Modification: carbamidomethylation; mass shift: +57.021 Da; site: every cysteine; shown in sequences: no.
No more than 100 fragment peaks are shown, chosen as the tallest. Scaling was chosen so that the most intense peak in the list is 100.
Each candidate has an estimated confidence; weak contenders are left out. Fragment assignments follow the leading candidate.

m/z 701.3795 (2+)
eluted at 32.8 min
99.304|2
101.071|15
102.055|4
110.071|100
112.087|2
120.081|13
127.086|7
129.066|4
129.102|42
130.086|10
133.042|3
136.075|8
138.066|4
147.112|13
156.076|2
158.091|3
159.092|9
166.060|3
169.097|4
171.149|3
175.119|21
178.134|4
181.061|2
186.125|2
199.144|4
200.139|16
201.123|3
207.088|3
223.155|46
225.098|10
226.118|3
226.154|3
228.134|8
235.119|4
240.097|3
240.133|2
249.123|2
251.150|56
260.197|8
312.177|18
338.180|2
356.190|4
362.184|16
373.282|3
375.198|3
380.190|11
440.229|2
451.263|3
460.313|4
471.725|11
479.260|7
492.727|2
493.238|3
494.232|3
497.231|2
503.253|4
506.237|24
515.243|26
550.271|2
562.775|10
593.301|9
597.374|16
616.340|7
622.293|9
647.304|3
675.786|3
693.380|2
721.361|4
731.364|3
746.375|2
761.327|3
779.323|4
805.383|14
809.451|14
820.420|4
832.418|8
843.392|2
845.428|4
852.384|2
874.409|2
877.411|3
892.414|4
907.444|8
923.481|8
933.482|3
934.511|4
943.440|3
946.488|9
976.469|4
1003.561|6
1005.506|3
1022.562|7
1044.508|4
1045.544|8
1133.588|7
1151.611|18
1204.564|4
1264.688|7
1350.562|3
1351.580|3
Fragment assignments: [(102.055, "imm E"), (110.071, "imm H"), (129.102, "y1-H2O"), (130.086, "y1-NH3"), (147.112, "y1"), (201.123, "int SI"), (207.088, "int HS-H2O"), (223.155, "a2"), (225.098, "int HS"), (251.150, "b2"), (260.197, "y2"), (338.180, "int HSI"), (362.184, "b3-H2O"), (373.282, "y3"), (380.190, "b3"), (451.263, "a4"), (460.313, "y4"), (471.725, "b8 2+"), (479.260, "b4"), (506.237, "b9-H2O 2+"), (515.243, "b9 2+"), (562.775, "b10-H2O 2+"), (593.301, "b5"), (597.374, "y5"), (805.383, "b7"), (809.451, "y7"), (1022.562, "y9"), (1133.588, "y10-H2O"), (1151.611, "y10"), (1264.688, "y11")]
Call: HLEVNPDHSIIK, probability 0.99
PTMs: none
Formula: C62H100N18O19
Monoisotopic mass: 1400.7412 Da
Precursor error: +2.3 ppm
Matched intensity: 60%
Probable second peptide in the scan: KATM[Oxidation]QFEQCQTDLQAER, 3+, precursor 700.65. Ions: y1 175.119, b2 200.139, y3 375.198, y4 503.253, y5 616.340, y6 731.364, y7 832.418

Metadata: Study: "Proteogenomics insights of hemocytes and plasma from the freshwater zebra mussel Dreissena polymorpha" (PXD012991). In terms of species, the sample is from Dreissena polymorpha. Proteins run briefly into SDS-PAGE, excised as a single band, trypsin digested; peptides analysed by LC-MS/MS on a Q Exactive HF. The digestion used trypsin.